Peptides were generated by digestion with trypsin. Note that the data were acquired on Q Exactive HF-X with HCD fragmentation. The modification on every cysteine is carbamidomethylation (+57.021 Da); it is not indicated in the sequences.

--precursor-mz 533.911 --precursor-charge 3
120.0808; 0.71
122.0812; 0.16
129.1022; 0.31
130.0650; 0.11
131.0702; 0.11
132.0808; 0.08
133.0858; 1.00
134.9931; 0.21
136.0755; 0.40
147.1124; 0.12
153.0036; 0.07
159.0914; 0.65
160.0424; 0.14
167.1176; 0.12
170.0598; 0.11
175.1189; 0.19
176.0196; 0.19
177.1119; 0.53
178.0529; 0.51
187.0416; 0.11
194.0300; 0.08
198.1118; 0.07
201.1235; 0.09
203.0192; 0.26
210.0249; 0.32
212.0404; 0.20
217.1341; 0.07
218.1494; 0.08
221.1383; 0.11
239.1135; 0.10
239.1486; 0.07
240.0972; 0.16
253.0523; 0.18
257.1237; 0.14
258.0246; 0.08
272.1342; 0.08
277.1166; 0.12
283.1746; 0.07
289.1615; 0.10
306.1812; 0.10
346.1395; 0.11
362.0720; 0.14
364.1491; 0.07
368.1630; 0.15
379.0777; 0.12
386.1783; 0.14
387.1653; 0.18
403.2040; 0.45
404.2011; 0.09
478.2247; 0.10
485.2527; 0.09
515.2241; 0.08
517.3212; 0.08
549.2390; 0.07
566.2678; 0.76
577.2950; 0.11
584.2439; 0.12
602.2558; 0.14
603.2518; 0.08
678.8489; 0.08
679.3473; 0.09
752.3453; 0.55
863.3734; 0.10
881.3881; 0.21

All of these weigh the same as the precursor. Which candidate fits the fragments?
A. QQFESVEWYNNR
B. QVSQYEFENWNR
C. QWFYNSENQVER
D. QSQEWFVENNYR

The answer is A. b and y ion matches: 7 for A, 2 for B, 1 for C and 2 for D.

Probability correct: 0.99
Fragment assignments:
immonium F 120.08
immonium Y 136.08
immonium W 159.09
y1 175.12
b2-H2O 239.11
b2-NH3 240.10
b2 257.12
y2-NH3 272.13
int FE 277.12
y2 289.16
int FES-H2O 346.14
int FES 364.15
y5-NH3++ 368.16
b3-H2O 386.18
b3-NH3 387.17
y3 403.20
b4-H2O 515.22
y4-NH3 549.24
y4 566.27
b5-H2O 602.26
y5 752.35
y6-H2O 863.37
y6 881.39